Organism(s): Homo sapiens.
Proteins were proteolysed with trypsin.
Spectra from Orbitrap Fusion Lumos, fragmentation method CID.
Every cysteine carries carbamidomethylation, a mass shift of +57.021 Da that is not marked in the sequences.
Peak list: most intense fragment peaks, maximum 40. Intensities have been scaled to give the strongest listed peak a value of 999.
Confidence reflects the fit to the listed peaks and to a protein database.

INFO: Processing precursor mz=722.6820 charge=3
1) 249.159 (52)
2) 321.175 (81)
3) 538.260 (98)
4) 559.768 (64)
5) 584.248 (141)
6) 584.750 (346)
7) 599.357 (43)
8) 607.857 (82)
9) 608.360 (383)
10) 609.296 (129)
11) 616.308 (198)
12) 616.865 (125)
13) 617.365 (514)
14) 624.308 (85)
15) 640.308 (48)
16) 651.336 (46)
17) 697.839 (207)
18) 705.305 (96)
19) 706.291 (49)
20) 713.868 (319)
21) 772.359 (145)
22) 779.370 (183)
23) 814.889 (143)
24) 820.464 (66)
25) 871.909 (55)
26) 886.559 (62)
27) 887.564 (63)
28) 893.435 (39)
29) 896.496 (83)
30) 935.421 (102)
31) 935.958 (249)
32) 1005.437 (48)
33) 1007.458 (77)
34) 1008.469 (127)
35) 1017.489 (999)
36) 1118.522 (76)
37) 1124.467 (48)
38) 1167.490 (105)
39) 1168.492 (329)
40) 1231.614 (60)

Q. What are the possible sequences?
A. HPYFYAPELLYYANKYN (0.98)

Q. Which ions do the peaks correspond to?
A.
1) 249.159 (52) n/a
2) 321.175 (81) n/a
3) 538.260 (98) y4
4) 559.768 (64) b9²⁺
5) 584.248 (141) n/a
6) 584.750 (346) n/a
7) 599.357 (43) n/a
8) 607.857 (82) n/a
9) 608.360 (383) n/a
10) 609.296 (129) y5
11) 616.308 (198) b10²⁺
12) 616.865 (125) n/a
13) 617.365 (514) n/a
14) 624.308 (85) n/a
15) 640.308 (48) n/a
16) 651.336 (46) n/a
17) 697.839 (207) b11²⁺
18) 705.305 (96) n/a
19) 706.291 (49) n/a
20) 713.868 (319) n/a
21) 772.359 (145) y6
22) 779.370 (183) b12²⁺
23) 814.889 (143) b13²⁺
24) 820.464 (66) n/a
25) 871.909 (55) b14²⁺
26) 886.559 (62) n/a
27) 887.564 (63) n/a
28) 893.435 (39) n/a
29) 896.496 (83) n/a
30) 935.421 (102) y7
31) 935.958 (249) b15²⁺
32) 1005.437 (48) b8
33) 1007.458 (77) n/a
34) 1008.469 (127) n/a
35) 1017.489 (999) b16²⁺
36) 1118.522 (76) b9
37) 1124.467 (48) n/a
38) 1167.490 (105) n/a
39) 1168.492 (329) n/a
40) 1231.614 (60) b10